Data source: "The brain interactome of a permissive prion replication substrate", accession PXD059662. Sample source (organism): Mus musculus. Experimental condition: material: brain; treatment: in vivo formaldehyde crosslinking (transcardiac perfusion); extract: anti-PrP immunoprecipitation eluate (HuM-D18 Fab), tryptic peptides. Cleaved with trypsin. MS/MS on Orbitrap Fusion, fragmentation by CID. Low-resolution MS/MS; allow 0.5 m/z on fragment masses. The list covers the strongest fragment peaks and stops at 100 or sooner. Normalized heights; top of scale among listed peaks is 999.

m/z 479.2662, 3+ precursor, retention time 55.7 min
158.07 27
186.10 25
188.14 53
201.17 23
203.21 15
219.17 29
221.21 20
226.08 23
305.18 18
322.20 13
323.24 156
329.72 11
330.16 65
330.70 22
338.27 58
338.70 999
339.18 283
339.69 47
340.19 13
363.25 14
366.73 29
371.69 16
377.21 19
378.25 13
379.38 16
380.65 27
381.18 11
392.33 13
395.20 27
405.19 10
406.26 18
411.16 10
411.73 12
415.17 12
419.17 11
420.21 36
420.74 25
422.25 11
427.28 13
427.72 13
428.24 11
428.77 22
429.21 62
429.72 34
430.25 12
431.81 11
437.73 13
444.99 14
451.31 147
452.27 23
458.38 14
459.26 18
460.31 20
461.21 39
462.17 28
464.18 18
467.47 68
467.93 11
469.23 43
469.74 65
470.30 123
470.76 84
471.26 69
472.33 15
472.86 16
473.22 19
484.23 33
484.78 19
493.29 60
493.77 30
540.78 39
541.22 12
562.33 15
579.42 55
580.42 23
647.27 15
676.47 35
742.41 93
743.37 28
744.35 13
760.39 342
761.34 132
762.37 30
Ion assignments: [(338.70, "y3^2"), (760.39, "b7"), (451.31, "y1"), (761.34, "b7 iso1"), (742.41, "b7-H2O"), (467.47, "y6^2"), (429.21, "b8^2"), (493.29, "b9^2"), (579.42, "y2"), (676.47, "y3"), (743.37, "b7-H2O iso1"), (580.42, "y2 iso1"), (452.27, "y1 iso1")]
Best hit: TTHYGSLPQK[iTRAQ8plex]
Estimated probability: 99%
Mods: an iTRAQ 8-plex tag on K10
Formula: C57[13C]7H102N17[15N]O19
Calculated monoisotopic mass: 1434.7774 Da
Precursor mass error: -0.4 ppm
Explained intensity: 49%
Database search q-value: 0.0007
Taxon: Mus musculus
Measured neutral mass: 1434.777 Da